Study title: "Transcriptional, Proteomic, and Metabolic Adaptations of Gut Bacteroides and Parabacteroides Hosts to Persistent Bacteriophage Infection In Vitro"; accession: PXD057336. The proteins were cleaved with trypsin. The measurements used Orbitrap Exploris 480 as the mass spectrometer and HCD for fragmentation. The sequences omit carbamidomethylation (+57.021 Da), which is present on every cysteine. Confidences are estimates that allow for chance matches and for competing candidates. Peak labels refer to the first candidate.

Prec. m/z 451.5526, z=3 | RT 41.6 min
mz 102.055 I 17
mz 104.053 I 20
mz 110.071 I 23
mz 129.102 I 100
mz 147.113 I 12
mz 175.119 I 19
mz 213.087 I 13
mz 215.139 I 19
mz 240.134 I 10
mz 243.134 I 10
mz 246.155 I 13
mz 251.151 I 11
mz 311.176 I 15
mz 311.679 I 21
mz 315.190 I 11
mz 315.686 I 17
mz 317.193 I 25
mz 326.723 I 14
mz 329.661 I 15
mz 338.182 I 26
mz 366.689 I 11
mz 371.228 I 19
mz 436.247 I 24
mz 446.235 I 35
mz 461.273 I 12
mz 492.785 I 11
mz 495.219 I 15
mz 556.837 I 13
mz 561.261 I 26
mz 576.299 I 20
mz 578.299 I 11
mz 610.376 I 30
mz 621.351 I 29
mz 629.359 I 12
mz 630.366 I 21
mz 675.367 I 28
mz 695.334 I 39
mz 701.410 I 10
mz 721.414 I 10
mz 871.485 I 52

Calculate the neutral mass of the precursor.
Evaluating 3 × (m/z − 1.00728) gives 1351.636 Da.

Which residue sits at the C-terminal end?
Arginine, symbol R.

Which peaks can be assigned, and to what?
175.119 y1, 246.155 y2, 317.193 y3, 446.235 y4, 561.261 y5, 329.661 y6^2+, 338.182 b3, 695.334 b6, 495.219 internal-HIED, 102.055 imm(E), 110.071 imm(H)

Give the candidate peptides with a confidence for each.
TVHIEDPDEAAR [99%]
Probably co-isolated: IEKLPVVDKEGK (3+), giving 147.113 y1, 243.134 b2, 371.228 b3, 461.273 y4, 576.299 y5, 675.367 y6, 871.485 y8